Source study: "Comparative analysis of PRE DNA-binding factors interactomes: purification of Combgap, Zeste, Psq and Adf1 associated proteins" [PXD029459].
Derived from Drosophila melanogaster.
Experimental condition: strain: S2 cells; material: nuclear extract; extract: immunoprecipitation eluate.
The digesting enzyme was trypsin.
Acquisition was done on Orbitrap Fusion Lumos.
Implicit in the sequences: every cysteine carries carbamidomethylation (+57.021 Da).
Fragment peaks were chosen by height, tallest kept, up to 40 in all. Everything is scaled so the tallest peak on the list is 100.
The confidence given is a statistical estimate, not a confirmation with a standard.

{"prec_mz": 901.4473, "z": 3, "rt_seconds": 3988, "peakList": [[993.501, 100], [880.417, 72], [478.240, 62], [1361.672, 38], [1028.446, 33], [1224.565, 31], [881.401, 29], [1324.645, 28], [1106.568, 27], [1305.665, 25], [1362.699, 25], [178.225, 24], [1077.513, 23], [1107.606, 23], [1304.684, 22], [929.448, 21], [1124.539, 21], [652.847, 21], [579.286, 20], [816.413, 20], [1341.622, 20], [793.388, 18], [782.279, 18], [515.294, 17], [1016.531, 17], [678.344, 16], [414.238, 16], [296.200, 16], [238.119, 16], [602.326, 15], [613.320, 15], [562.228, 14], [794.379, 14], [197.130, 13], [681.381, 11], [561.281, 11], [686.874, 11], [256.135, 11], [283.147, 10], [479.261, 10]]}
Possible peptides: {"ITVPGYEDGYFVGPTILSDVTPSM(ox)K": "90%"}
PTMs: oxidation on M24
Formula: C123H188N26O40S
Calculated mass: 2701.3197 Da
Error: +0.1 ppm
Precursor neutral mass: 2701.320 Da
Order taken from the database: I1-V12, P14-T15, P22-K25
Fragment ions: 478.240 (y4+) | 579.286 (y5+ +T) | 678.344 (y6+ +V) | 793.388 (y7+ +D) | 880.417 (y8+ +S) | 993.501 (y9+ +L) | 1106.568 (y10+ +I) | 1304.684 (y12+ +PT) | 652.847 (y12++) | 1361.672 (y13+ +G) | 1341.622 (b12+) | 414.238 (y4-CH4SO+) | 561.281 (y5-H2O+) | 816.413 (y8-CH4SO+) | 197.130 (b2-H2O+) | 296.200 (b3-H2O+) | 1077.513 (b10-H2O+) | 1224.565 (b11-H2O+)